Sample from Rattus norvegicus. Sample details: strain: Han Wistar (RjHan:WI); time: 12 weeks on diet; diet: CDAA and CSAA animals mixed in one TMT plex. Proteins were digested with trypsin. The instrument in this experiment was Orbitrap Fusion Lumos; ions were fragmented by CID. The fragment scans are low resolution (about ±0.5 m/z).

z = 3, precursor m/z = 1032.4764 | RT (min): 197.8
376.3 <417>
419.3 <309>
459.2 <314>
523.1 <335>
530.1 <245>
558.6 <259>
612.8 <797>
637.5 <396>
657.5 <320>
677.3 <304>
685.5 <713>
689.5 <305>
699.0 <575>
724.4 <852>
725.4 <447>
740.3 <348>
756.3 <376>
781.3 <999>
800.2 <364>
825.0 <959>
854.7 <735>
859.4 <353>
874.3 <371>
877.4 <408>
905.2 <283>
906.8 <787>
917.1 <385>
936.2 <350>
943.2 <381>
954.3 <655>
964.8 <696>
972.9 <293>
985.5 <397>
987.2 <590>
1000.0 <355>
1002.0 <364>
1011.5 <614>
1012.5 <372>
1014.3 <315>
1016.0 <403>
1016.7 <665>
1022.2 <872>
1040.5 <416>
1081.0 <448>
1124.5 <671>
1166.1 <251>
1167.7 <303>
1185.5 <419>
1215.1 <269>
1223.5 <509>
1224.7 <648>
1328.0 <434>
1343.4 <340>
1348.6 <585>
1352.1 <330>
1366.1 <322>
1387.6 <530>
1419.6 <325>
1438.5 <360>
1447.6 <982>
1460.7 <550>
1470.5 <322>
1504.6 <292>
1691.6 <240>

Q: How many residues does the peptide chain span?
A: It has 22 residues.

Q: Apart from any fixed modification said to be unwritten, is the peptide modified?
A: Yes: a TMT 6/10/11-plex tag on the N-terminus, carbamidomethylation on C16, oxidation on M21 and a TMT 6/10/11-plex tag on K22.

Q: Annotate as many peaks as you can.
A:
| m/z | ion |
|---|---|
| 376.3 | y1 |
| 1167.7 | y8 |
| 1387.6 | y10 |
| 825.0 | y13^2 |
| 874.3 | y14^2 |
| 1352.1 | y21^2 |
| 859.4 | b5 |
| 1185.5 | b7 |
| 1348.6 | b8 |
| 1447.6 | b9 |
| 1504.6 | b10 |
| 781.3 | b11^2 |
| 964.8 | b14^2 |

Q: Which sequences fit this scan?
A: (+229.16)-YYSSEYYYVGGFYGGC(+57.02)NEALM(+15.99)K(+229.16)
Estimated probability: 99%

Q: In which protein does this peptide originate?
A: Dipeptidyl peptidase 1 (Ctsc, P80067), residues 339 to 360.

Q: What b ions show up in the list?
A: b5, b7, b8, b9, b10, b11 and b14.